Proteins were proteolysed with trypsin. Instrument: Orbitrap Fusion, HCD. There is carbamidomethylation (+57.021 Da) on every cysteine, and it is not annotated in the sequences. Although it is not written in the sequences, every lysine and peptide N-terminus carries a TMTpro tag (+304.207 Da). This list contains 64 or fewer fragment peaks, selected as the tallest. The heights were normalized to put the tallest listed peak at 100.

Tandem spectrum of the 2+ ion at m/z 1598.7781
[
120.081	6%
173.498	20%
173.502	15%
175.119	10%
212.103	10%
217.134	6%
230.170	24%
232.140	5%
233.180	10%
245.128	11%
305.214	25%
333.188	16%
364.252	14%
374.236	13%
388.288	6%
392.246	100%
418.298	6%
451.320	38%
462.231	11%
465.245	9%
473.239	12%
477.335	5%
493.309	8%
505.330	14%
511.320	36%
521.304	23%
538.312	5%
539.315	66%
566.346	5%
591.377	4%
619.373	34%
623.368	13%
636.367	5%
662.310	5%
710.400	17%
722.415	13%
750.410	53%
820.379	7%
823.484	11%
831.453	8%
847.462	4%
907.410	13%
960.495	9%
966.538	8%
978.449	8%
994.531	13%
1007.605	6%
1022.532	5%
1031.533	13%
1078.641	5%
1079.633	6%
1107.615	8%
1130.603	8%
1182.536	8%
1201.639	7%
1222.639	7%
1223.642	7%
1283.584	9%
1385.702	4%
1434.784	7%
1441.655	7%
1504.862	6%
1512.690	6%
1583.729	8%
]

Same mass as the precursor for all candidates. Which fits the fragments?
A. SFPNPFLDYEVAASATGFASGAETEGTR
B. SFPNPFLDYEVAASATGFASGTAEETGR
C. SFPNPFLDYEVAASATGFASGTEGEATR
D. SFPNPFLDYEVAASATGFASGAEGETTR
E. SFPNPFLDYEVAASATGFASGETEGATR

B
Matched fragment ions of the b and y series: 20 for A, 22 for B, 19 for C, 18 for D and 18 for E.

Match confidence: confident, 99%
Peak identities: 120.081 (imm F); 175.119 (y1); 212.103 (int(PN)); 217.134 (int(FP-CO)); 232.140 (y2); 245.128 (int(FP)); 305.214 (intact tag); 333.188 (y3); 364.252 (a1); 392.246 (b1); 462.231 (y4); 473.239 (int(PFLD)); 511.320 (a2); 521.304 (b2-H2O); 539.315 (b2); 636.367 (b3); 662.310 (y6); 722.415 (a4); 750.410 (b4); 820.379 (y8); 847.462 (b5); 907.410 (y9); 966.538 (a6); 978.449 (y10); 994.531 (b6); 1107.615 (b7); 1182.536 (y12); 1222.639 (b8); 1223.642 (b8 M+1); 1283.584 (y13); 1385.702 (b9); 1441.655 (y15); 1512.690 (y16); 1583.729 (y17)